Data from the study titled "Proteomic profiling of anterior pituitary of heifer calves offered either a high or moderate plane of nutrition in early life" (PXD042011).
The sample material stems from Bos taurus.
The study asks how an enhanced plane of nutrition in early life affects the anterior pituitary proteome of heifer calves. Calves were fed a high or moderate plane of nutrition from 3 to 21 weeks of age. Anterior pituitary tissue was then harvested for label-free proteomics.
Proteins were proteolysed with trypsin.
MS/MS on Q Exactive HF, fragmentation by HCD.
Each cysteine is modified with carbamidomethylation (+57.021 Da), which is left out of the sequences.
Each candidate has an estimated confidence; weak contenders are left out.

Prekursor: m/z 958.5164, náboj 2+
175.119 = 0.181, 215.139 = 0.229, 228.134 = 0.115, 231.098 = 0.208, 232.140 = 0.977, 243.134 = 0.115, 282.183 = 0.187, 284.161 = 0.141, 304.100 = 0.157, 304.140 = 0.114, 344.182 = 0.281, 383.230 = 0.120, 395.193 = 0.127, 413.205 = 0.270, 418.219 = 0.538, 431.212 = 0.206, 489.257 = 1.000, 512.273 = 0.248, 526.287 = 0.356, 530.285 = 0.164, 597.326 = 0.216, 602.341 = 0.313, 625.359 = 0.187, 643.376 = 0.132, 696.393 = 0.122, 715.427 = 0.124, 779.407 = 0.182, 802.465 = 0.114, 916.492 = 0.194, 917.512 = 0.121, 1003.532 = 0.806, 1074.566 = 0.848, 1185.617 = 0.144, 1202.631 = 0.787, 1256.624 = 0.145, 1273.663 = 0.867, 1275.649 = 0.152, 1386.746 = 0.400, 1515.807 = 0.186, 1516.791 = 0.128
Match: VSITELAQASNSLIAWGR (confidence 0.99)
Modifications: none
Calculated mass: 1915.0163 Da
Mass error: +1.0 ppm
Explained intensity: 83%
Bond coverage: 14 of 17
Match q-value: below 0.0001
Source protein: DDRGK domain-containing protein 1 (DDRGK1, Q1LZB0)
Position in protein: 288-305
Taxon: Bos taurus
Neutral mass: 1915.018 Da
Order taken from the database: V1-T4
Ion assignments: y4 at 489.257, y2 at 232.140, y12 at 1273.663, y10 at 1074.566, y9 at 1003.532, y11 at 1202.631, y3 at 418.219, y13 at 1386.746, y5 at 602.341, ITE internal at 344.182, b5-H2O at 512.273, IT internal at 215.139, TE internal at 231.098, SITE internal at 431.212, y8 at 916.492, b3-H2O at 282.183, b6-H2O at 625.359, y14 at 1515.807, y1 at 175.119, b5 at 530.285, y12-NH3 at 1256.624, y11-NH3 at 1185.617, b6 at 643.376, y6 at 715.427, b7-H2O at 696.393, b4-H2O at 383.230, EL internal at 243.134, y7 at 802.465